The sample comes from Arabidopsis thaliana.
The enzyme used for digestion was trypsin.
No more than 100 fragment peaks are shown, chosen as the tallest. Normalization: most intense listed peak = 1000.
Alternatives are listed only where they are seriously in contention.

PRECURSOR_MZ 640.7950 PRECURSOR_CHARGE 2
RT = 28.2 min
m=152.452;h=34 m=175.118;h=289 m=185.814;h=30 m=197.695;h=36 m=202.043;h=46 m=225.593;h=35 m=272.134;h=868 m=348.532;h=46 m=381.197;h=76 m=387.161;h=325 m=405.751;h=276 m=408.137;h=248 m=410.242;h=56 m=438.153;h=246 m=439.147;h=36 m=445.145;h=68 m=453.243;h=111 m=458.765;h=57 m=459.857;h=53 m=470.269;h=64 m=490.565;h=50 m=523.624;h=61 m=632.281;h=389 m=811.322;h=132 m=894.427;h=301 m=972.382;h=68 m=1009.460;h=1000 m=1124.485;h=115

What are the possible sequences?
RN[+0.9840]DYSSSPPTR - very high, 99%

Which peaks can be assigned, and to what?
1009.460 → y9
272.134 → b2
632.281 → precursor-17^2
387.161 → b3
894.427 → y8
175.118 → y1
811.322 → b7
1124.485 → y10
453.243 → y4-17
470.269 → y4

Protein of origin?
A_IG002N01.4 protein (A_IG002N01.4, O04604), residues 124 to 134; it is shared, with other genes numbering 6.

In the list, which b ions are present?
b2, b3 and b7.

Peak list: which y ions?
y1, y4, y8, y9 and y10.